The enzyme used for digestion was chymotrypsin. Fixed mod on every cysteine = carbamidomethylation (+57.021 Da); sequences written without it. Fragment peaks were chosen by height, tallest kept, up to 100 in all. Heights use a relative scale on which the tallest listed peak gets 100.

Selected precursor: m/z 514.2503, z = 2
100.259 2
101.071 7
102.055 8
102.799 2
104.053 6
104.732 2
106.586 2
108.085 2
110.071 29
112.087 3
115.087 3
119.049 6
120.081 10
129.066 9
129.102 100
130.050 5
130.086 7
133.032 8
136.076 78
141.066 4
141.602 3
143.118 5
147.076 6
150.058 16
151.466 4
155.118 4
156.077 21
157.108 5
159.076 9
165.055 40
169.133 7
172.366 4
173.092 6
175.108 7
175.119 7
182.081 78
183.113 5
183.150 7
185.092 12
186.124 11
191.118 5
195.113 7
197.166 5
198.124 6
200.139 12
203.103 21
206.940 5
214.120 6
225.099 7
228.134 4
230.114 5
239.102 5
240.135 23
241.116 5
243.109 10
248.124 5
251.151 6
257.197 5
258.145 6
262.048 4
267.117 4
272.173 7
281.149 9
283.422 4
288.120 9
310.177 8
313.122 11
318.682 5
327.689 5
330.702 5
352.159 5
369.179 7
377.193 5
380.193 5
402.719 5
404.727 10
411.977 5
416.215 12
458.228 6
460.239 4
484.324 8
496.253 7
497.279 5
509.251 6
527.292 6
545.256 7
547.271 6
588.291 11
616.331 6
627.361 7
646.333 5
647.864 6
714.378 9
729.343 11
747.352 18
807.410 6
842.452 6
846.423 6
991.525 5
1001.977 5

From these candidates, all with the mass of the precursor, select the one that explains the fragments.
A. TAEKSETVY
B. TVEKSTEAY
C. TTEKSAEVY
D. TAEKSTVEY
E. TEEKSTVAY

It is C, TTEKSAEVY.

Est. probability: 98%
Annotation: 136.076 imm(Y), 182.081 y1, 203.103 b2, 747.352 b7, 185.092 b2-H2O, 416.215 EKSA internal, 729.343 b7-H2O, 281.149 y2, 288.120 SAE internal, 102.055 imm(E), 175.108 a2, 547.271 b5, 846.423 b8, 460.239 b4